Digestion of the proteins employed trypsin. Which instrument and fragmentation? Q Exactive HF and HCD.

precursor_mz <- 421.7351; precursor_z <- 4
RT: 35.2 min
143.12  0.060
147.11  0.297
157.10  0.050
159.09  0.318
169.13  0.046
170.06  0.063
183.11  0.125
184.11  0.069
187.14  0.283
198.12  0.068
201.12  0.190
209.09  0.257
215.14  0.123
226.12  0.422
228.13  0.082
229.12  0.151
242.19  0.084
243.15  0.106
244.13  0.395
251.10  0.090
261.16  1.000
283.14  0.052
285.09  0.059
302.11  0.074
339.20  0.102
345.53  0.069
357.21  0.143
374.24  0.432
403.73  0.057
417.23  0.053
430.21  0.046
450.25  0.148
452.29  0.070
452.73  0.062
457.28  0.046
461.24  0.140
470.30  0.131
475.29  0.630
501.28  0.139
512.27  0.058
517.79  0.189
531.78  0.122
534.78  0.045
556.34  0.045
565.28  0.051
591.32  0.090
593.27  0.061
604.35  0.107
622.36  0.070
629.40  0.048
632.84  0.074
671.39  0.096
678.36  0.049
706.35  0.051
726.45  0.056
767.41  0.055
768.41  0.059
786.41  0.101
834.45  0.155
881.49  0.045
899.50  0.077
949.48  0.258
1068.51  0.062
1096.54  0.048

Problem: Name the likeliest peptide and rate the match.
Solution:
#1 LDKLKWDYFTINK (confidence 0.99)

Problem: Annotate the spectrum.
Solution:
ion	m/z
y1	147.11
W immonium	159.09
int(TI-CO)	187.14
a2	201.12
int(TI)	215.14
int(IN)	228.13
b2	229.12
int(KL)	242.19
y2-H2O	243.15
y2-NH3	244.13
y2	261.16
int(WD)	302.11
b3-H2O	339.20
b3	357.21
y3	374.24
parent-H2O⁴⁺	417.23
int(KWD)	430.21
b7²⁺	450.25
y4-H2O	457.28
b4	470.30
y4	475.29
b8²⁺	531.78
int(KWDY)	593.27
y5-H2O	604.35
y5	622.36
y6-H2O	767.41
b7-H2O	881.49
b7	899.50
y8-H2O	1068.51

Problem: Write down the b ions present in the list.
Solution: b2, b3, b4, b7 and b8.

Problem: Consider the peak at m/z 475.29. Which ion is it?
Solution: m/z 475.29, ion y4, the last 4 residues (TINK), charge 1+.